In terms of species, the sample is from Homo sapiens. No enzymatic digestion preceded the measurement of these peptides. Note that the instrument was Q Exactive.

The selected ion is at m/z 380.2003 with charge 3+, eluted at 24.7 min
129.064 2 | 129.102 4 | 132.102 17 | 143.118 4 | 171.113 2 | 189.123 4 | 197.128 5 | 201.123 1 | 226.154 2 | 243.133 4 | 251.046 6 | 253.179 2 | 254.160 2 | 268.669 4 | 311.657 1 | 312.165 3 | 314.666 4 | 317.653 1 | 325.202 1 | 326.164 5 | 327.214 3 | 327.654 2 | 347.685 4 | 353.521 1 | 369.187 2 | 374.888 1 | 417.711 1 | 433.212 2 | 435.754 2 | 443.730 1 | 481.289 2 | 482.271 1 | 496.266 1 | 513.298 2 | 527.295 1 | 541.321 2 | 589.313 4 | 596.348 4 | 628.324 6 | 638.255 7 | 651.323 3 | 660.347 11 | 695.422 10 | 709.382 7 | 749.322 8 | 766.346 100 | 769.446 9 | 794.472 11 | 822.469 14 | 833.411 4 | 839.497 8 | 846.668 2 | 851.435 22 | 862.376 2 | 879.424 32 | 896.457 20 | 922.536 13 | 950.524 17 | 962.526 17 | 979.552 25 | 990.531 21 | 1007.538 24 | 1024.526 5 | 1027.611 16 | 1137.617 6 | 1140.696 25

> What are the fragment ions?
132.102: y1, 226.154: b2, 243.133: y2-NH3, 317.653: b6-NH3++, 326.164: b6++, 638.255: int PNSSHD, 651.323: b6, 749.322: b7-NH3, 766.346: b7, 851.435: a8, 879.424: b8

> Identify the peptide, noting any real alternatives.
#1 KPNSSHDIQL 98%

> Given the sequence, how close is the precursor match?
The calculated m/z comes out at 380.1999, for an error of +1.1 ppm.

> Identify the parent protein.
Kinesin-like protein KIF14 (KIF14, Q15058), residues 831 to 840.

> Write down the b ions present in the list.
b2, b6, b7 and b8.